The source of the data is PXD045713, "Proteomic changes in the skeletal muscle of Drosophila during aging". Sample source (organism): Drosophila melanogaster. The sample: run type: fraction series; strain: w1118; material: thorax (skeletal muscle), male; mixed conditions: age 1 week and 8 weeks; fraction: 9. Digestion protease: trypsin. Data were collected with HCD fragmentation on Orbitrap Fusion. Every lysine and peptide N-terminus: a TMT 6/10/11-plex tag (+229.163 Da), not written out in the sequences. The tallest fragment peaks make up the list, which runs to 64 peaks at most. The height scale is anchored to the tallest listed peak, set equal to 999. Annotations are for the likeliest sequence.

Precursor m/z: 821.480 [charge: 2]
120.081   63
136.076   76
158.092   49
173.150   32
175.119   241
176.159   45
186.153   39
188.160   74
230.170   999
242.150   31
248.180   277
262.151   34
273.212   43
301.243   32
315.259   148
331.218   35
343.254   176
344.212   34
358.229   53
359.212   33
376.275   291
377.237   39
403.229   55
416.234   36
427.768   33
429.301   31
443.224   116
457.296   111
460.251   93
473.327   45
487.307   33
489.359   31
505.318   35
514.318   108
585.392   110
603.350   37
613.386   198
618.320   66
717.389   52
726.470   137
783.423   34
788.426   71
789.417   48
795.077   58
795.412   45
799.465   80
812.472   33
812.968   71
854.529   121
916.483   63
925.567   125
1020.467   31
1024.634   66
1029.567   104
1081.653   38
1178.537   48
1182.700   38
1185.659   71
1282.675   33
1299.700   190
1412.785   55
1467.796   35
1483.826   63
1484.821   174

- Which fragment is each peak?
  175.119 = y1, 262.151 = y2, 460.251 = y4, 618.320 = y6, 717.389 = y7, 788.426 = y8, 916.483 = y9, 1029.567 = y10, 1185.659 = y12, 1299.700 = y13, 343.254 = b1, 457.296 = b2, 514.318 = b3, 613.386 = b4, 726.470 = b5, 854.529 = b6, 925.567 = b7, 1024.634 = b8, 1081.653 = b9, 1182.700 = b10, 158.092 = y1-NH3, 443.224 = y4-NH3, 1282.675 = y13-NH3, 315.259 = a1, 429.301 = a2, 585.392 = a4, 812.472 = prec-H2O++, 812.968 = prec-NH3++, 242.150 = int. LQ, 230.170 = tag ion

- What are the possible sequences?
  INGVLQAVGTPTSR - high

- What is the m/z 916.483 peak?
  m/z 916.483 is identified as y9, representing the last 9 residues (QAVGTPTSR), charge 1+.